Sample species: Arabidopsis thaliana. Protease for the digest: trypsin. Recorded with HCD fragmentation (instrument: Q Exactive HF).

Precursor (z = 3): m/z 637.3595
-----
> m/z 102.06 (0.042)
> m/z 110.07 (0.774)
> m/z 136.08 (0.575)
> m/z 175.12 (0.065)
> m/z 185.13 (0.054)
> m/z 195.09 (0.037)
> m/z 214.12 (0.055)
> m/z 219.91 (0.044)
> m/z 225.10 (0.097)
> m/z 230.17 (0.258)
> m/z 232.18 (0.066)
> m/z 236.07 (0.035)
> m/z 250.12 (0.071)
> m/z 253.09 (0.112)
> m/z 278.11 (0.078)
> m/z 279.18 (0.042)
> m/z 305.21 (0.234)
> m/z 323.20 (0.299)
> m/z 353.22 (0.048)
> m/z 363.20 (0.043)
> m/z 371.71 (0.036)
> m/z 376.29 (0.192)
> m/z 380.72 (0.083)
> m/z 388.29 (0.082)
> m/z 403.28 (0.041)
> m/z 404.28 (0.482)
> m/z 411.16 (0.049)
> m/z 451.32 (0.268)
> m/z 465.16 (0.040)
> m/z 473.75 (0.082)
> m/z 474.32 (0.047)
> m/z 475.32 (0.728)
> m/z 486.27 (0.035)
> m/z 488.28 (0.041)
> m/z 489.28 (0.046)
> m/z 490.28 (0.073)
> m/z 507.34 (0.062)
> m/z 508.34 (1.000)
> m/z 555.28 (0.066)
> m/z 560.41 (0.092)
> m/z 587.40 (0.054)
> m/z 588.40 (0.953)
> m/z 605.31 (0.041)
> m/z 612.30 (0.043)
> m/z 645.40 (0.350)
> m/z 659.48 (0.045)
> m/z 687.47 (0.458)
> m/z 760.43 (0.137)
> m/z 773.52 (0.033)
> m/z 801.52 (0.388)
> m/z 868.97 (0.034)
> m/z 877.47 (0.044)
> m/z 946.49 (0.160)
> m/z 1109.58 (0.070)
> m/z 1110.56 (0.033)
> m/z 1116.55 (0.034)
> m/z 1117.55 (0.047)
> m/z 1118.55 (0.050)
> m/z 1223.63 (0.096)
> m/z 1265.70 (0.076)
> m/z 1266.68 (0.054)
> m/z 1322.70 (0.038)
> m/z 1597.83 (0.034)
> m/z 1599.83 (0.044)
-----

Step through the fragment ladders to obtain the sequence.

Precursor m/z = 637.3595, charge = 3+, neutral mass = 1909.057 Da.

The y ions, taken from the C-terminus, build up from water plus a proton (19.018):
y1 451.32: +432.30 = K(+304.21)
y2 508.34: +57.02 = G
y3 645.40: +137.06 = H
y4 760.43: +115.03 = D
y(n) 946.49: +186.06 = a gap that could be W, or A + D, or E + G
The gap from the last y ion to the whole peptide (MH+) is 963.57, which corresponds to a stretch that the mass alone does not identify

b-ion series, N-terminus onward, starting at 1.007 (a proton):
b1 404.28: +403.27 = V with the terminal +304.21
b2 475.32: +71.04 = A
b3 588.40: +113.08 = L/I
b4 687.47: +99.07 = V
b5 801.52: +114.05 = N

Joining the ladders at b 801.52 and y 946.49: 163.06 = Y

Together the steps give (tmtpro)-VALVNY[186.06]DHGK(tmtpro), with each open stretch written as its mass. Leu and Ile weigh the same, so both are written L.

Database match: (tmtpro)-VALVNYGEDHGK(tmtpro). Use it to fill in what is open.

186.06 = GE (calculated 186.064)
Its calculated mass is 1909.055 Da, and the precursor gives 1909.057.

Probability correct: 0.99
Matched peaks:
mz,ion
102.06,Imm-E
110.07,Imm-H
136.08,Imm-Y
185.13,internal AL
195.09,internal HG
214.12,internal VN
225.10,internal DH-CO
250.12,internal NY-CO
253.09,internal DH
278.11,internal NY
305.21,whole tag
323.20,y3++
371.71,y4-H2O++
376.29,a1+
380.72,y4++
404.28,b1+
451.32,y1+
465.16,internal YGED
473.75,y6++
475.32,b2+
508.34,y2+
555.28,y7++
560.41,a3+
588.40,b3+
612.30,y8++
645.40,y3+
659.48,a4+
687.47,b4+
760.43,y4+
773.52,a5+
801.52,b5+
946.49,y6+